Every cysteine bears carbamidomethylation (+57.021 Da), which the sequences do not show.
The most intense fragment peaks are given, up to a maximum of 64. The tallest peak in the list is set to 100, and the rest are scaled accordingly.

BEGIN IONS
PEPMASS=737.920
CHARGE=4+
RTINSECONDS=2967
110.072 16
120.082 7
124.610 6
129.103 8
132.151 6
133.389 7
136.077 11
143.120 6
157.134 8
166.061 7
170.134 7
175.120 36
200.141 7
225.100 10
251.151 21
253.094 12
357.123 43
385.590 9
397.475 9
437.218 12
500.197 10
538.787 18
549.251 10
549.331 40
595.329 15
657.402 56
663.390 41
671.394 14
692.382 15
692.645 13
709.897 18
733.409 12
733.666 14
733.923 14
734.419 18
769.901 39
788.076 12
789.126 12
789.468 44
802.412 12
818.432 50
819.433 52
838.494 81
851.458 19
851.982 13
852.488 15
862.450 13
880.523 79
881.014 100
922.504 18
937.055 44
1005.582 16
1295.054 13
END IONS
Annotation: y1 +R at 175.120, y10++ at 657.402, y13++ +FIE at 851.982, y14++ +G at 880.523, y15++ +L at 937.055, y16++ +H at 1005.582, y20+++ at 789.126, b4 at 437.218, b10++ at 538.787, b11++ +L at 595.329, b15++ at 818.432, y3-NH3++ at 200.141, a2 at 157.134, precursor-H2O++++ at 733.409, precursor-NH3++++ at 733.666, imm. H at 110.072, imm. F at 120.082, precursor-NH3++++ 13C at 733.923, y13++ 13C at 852.488
Top candidate: LADHFGGKLHLGFIEIREKLEELKR
Probability: 90%
Other candidates: none close
Modifications: none
Molecular formula: C135H218N38O36
Intensity explained: 37%
Bond coverage: 8 of 24
Protein match: Putative RNA-binding protein Luc7-like 2 (LUC7L2, Q9Y383)
Protein positions: 206-230

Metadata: Organism of origin: Homo sapiens. The protease used was trypsin. Precursors were fragmented using HCD.